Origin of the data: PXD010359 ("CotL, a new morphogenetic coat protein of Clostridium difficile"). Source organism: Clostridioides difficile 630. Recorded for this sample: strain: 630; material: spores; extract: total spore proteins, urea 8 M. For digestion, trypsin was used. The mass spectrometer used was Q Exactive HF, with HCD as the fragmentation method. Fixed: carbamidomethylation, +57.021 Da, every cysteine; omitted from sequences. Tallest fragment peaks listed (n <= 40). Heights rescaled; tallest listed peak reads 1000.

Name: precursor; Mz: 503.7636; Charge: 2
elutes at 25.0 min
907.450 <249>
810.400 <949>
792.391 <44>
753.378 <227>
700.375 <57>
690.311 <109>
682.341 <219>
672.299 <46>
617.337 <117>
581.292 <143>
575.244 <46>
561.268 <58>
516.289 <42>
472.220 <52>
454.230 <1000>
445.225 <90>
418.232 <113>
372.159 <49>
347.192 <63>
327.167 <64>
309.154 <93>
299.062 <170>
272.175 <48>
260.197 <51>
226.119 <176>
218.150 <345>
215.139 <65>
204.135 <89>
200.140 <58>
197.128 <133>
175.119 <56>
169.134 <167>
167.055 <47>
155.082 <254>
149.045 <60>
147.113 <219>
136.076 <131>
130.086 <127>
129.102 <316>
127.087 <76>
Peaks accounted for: y1 +K (147.113) | y2 +A (218.150) | y3 +E (347.192) | y4 +A (418.232) | y5 +Y (581.292) | y6 +T (682.341) | y7 +A (753.378) | y8 +G (810.400) | y9 +P (907.450) | y9²⁺ (454.230) | b2 +VP (197.128) | y1-H2O (129.102) | y1-NH3 (130.086) | y2-H2O (200.140) | y8-H2O (792.391) | y9-H2O²⁺ (445.225) | a2 (169.134) | int(PG-CO) (127.087) | int(PG) (155.082) | int(PGA) (226.119) | int(PGAT) (327.167) | int(PGATYA) (561.268) | immonium Y (136.076)
Rank 1: VPGATYAEAK
Estimated confidence: confident
Modifications: none; Elemental formula: C45H71N11O15; Calculated mass: 1005.5131 Da; Backbone bonds with an ion: 9 of 9; Protein: DUF4342 domain-containing protein (CD630_24340, Q182C1); Organism: Clostridioides difficile; Stretches of unproven order: none